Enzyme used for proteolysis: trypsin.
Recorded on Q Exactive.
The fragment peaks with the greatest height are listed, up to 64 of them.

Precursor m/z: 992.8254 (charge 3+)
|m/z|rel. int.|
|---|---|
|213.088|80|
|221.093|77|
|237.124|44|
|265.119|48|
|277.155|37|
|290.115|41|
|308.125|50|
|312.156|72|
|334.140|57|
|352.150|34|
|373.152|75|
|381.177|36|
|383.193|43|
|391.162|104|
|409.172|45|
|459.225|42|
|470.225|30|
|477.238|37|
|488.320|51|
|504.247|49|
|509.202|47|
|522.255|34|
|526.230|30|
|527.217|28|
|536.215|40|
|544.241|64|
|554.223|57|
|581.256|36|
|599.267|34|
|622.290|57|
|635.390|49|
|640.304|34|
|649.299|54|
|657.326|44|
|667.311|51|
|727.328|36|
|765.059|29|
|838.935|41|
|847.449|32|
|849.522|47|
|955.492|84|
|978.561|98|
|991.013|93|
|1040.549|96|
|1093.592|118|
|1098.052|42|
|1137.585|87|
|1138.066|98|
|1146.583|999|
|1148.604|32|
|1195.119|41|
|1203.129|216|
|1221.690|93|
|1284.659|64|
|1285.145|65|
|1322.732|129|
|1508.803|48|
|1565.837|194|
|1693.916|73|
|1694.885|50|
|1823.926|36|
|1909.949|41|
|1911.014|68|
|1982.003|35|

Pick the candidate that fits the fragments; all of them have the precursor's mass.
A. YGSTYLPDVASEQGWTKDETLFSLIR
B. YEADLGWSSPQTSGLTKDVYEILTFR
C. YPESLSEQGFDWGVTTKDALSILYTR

Option A: YGSTYLPDVASEQGWTKDETLFSLIR. A count of matched b and y ions gives 22 for A, 0 for B and 0 for C.

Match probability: 0.99
Annotated peaks: 1146.583 is y20²⁺, 1203.129 is y21²⁺, 1565.837 is y13, 1322.732 is y11, 1093.592 is y9, 391.162 is b4-H2O, 978.561 is y8, 1138.066 is y20-NH3²⁺, 1040.549 is y18²⁺, 1221.690 is y10, 991.013 is y17²⁺, 1137.585 is y20-H2O²⁺, 955.492 is y16²⁺, 213.088 is internal-PD, 221.093 is b2, 1693.916 is y14, 312.156 is internal-PDV, 1284.659 is y22²⁺, 554.223 is b5-H2O, 334.140 is internal-STY-H2O, 488.320 is y4, 667.311 is b6-H2O, 308.125 is b3, 635.390 is y5, 265.119 is internal-TY, 1508.803 is y12, 849.522 is y7, 409.172 is b4, 237.124 is internal-TY-CO, 383.193 is internal-PDVA, 1098.052 is y19²⁺, 290.115 is b3-H2O, 1909.949 is y16, 838.935 is y14-NH3²⁺, 277.155 is internal-YL, 381.177 is a4, 352.150 is internal-STY, 599.267 is internal-PDVASE, 847.449 is y14²⁺, 470.225 is internal-PDVAS